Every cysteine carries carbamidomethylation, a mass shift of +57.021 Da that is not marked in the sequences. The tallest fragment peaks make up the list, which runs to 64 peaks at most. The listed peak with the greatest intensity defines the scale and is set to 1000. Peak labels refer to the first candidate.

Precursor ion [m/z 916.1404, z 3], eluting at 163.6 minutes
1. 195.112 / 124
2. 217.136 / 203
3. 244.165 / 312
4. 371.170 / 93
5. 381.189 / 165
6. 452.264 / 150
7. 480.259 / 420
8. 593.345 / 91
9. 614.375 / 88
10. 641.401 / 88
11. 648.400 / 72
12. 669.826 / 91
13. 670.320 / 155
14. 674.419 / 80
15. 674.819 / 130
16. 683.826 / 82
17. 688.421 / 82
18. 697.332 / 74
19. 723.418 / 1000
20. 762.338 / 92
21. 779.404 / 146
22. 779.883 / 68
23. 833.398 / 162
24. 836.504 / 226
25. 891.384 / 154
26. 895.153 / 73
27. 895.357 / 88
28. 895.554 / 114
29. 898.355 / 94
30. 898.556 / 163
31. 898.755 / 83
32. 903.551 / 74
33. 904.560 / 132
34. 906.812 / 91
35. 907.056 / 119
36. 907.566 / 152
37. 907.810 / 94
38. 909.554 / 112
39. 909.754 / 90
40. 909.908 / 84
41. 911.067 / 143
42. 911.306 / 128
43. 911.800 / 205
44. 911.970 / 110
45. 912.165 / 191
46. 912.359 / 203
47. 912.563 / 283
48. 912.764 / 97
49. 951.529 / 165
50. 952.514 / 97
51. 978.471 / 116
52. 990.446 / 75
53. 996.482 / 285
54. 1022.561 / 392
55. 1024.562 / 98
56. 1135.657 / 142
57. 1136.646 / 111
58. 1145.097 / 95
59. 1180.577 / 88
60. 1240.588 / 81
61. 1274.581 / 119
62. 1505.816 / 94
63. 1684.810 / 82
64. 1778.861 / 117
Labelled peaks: 217.14: a2; 244.17: y2; 371.17: internal PSW; 381.19: internal PPW; 480.26: internal PPWV; 670.32: internal PTTPSW; 697.33: internal PPMKNE; 723.42: y6; 836.50: y7; 951.53: y8; 1022.56: y9; 1135.66: y10; 1145.10: y20-H2O^2; 1505.82: y13
Sequence: LMPPMKNEPTTPSWLADIPPWVPK isolated at M+1, 0.50; or LMPPMKN[+0.9840]EPTTPSWLADIPPWVPK, 0.35
Neutral mass: 2745.399 Da (M+1 peak)

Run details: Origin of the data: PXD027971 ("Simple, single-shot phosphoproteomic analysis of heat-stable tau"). Species in the dataset: Macaca mulatta and Rattus norvegicus. Heat-stable (boiled, high salt, beta-mercaptoethanol) brain lysate; DTT or TCEP reduction, iodoacetamide alkylation, trypsin digestion, C18 desalting; total or TiO2-enriched phosphopeptides; nanoAcquity C18 140 min gradient, Q Exactive Plus, top-20 DDA HCD. Conditions of this sample: material: dorsolateral prefrontal cortex; time: 19.5 years of age; age group: aged, low tau phosphorylation; extract: heat-stable fraction, total lysate (unenriched). Cleaved with trypsin.